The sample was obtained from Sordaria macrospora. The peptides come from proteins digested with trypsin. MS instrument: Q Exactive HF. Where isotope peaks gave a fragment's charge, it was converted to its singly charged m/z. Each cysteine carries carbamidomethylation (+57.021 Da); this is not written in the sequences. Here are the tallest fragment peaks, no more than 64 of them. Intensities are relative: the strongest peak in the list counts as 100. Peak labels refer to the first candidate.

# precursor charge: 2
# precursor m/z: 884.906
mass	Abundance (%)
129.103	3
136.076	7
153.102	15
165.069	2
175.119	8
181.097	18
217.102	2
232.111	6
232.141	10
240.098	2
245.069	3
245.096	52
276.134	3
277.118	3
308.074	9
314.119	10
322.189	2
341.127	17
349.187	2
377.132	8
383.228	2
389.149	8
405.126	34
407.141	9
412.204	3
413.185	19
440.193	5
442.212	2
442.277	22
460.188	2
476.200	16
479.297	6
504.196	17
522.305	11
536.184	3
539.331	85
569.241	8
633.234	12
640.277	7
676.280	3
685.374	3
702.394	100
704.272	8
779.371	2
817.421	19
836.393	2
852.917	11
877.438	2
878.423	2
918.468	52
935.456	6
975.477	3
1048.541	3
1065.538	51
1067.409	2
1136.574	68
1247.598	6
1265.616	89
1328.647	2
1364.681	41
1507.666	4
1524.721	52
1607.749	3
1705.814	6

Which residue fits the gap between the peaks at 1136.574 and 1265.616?
The interval measures 129.042 and matches glutamate (E), residue mass 129.043.

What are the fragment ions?
175.119 (y1); 232.141 (y2); 442.277 (y4); 539.331 (y5); 702.394 (y6); 817.421 (y7); 918.468 (y8); 1065.538 (y9); 1136.574 (y10); 1265.616 (y11); 1364.681 (y12); 1524.721 (y13); 245.096 (b2); 405.126 (b3); 504.196 (b4); 633.234 (b5); 704.272 (b6); 1067.409 (b9); 522.305 (y5-17); 1247.598 (y11-18); 1607.749 (y14-64); 181.097 (b2-64); 341.127 (b3-64); 440.193 (b4-64); 569.241 (b5-64); 640.277 (b6-64); 217.102 (a2); 377.132 (a3); 476.200 (a4); 676.280 (a6); 308.074 (internal M[Oxidation]C); 389.149 (internal CVE); 407.141 (internal M[Oxidation]CV); 460.188 (internal CVEA); 536.184 (internal M[Oxidation]CVE); 136.076 (imm Y)

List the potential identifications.
PM[Oxidation]CVEAFTDYPPLGR
Match probability: 0.99

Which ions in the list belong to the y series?
y1, y2, y4, y5, y6, y7, y8, y9, y10, y11, y12 and y13.

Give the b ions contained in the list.
b2, b3, b4, b5, b6 and b9.